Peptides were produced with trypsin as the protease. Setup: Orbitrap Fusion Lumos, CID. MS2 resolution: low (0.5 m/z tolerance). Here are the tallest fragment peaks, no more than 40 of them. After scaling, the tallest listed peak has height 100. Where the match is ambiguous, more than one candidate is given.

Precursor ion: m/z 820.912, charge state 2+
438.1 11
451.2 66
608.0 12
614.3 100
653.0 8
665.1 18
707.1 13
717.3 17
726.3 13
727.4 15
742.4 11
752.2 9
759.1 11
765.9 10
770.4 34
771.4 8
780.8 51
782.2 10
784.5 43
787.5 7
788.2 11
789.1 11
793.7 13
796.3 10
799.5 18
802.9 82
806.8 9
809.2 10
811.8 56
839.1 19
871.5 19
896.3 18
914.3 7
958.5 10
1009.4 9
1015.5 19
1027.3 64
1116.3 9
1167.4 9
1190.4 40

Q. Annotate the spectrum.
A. 614.3 [y2+] | 451.2 [y1+] | 1027.3 [b10+] | 811.8 [precursor-H2O++] | 784.5 [y4+] | 1190.4 [b11+] | 770.4 [b7+] | 871.5 [y5+] | 1015.5 [y7+] | 896.3 [b9-H2O+] | 665.1 [b6-H2O+] | 727.4 [y3+] | 726.3 [y11++] | 438.1 [b3+] | 958.5 [y6+] | 752.2 [b7-H2O+] | 1009.4 [b10-H2O+] | 771.4 [b7+ isotope] | 653.0 [y10++] | 914.3 [b9+]

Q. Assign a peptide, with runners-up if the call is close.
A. [Acetyl]-M[Oxidation]FTSTGSSGLYK[TMTpro]
P(correct): 0.99

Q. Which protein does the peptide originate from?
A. Ubiquitin-associated domain-containing protein 2 (UBAC2, Q8NBM4), residues 1 to 12.